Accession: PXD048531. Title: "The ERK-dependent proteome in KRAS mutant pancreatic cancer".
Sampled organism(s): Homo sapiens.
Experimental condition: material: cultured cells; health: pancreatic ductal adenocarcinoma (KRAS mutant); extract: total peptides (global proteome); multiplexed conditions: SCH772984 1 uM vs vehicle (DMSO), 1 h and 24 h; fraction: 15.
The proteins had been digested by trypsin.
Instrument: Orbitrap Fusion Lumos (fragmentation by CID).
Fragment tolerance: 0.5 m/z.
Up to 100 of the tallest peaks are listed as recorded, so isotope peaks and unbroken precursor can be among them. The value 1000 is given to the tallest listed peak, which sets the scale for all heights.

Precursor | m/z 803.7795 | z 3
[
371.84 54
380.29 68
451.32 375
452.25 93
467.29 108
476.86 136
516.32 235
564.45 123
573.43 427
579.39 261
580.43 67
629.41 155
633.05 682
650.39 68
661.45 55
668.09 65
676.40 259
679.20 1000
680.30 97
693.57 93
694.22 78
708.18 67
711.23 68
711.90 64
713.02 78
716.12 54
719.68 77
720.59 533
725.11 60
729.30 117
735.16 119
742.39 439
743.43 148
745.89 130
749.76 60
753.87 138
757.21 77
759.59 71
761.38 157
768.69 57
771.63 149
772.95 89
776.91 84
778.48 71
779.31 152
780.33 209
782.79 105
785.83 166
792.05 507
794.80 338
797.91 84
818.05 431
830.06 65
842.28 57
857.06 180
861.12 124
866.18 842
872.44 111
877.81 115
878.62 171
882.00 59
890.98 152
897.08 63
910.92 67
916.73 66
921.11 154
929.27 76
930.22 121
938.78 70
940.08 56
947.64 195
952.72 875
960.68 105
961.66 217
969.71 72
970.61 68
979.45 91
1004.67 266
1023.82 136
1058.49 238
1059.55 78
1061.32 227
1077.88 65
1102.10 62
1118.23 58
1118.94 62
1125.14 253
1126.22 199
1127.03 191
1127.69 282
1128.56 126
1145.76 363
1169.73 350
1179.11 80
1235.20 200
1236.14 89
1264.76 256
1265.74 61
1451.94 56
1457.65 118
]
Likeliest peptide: [+304.2071]-C[+57.0215]LTPPGQSPGSAPIIININR
Confidence: secure
Formula: C99[13C]7H178N28[15N]2O31S; Calculated mass: 2408.3171 Da; Precursor mass error: -0.2 ppm; From protein: Plexin-A1 (PLXNA1, Q9UIW2); Precursor neutral mass: 2408.317 Da
Assigned peaks: 371.84 -> y6(2+), 476.86 -> y8(2+), 516.32 -> y4, 573.43 -> b8(2+), 629.41 -> y5, 633.05 -> y12(2+), 650.39 -> b10(2+), 661.45 -> b3-18, 676.40 -> y13(2+), 679.20 -> b3, 680.30 -> b3+i, 720.59 -> b12-18(2+), 729.30 -> b12(2+), 742.39 -> y6, 743.43 -> y6+i, 797.91 -> precursor-18(3+), 866.18 -> y17(2+), 882.00 -> b15-18(2+), 890.98 -> b15(2+), 916.73 -> y18(2+), 947.64 -> b16(2+), 952.72 -> y8, 1004.67 -> b17(2+), 1023.82 -> y9, 1058.49 -> b7, 1059.55 -> b7+i, 1061.32 -> b18(2+), 1118.23 -> b19(2+), 1127.69 -> b8-18, 1128.56 -> b8-18+i, 1145.76 -> b8, 1264.76 -> y12, 1265.74 -> y12+i, 1457.65 -> b12